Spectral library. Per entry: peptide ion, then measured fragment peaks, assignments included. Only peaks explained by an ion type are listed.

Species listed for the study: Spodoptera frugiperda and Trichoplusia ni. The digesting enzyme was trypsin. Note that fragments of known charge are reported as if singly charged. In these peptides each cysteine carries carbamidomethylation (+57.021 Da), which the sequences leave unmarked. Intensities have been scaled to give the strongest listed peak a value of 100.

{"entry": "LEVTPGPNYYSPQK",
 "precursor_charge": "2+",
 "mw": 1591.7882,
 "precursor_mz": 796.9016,
 "mass": [215.139, 243.134, 342.202, 372.224, 459.259, 626.299, 996.488, 1053.490, 1150.551, 1251.623],
 "abundance": [50, 100, 16, 34, 12, 12, 13, 20, 82, 22],
 "label": ["a2+", "b2+", "b3+", "y3+", "y4+", "y11++", "y8+", "y9+", "y10+", "y11+"]}
Reliability: very high

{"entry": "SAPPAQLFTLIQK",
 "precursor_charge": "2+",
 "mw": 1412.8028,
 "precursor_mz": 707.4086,
 "mass": [120.081, 129.102, 130.086, 131.081, 147.112, 242.149, 256.129, 257.160, 258.145, 261.161, 266.151, 275.171, 297.156, 362.208, 388.251, 394.207, 501.334, 507.292, 749.457, 862.539, 1061.639, 1158.690, 1238.701, 1255.742],
 "abundance": [1, 2, 2, 2, 5, 1, 1, 6, 9, 2, 1, 5, 2, 1, 1, 3, 1, 2, 3, 2, 2, 31, 3, 100],
 "label": ["imm F", "y1-H2O+", "y1-NH3+", "a2+", "y1+", "internal QL", "b3+", "y2-H2O+", "y2-NH3+", "internal LF", "internal APP", "y2+", "internal PAQ", "internal LFT", "y3+", "internal PPAQ", "y4+", "internal PPAQL", "y6+", "y7+", "y9+", "y10+", "y11-NH3+", "y11+"]}
Reliability: very high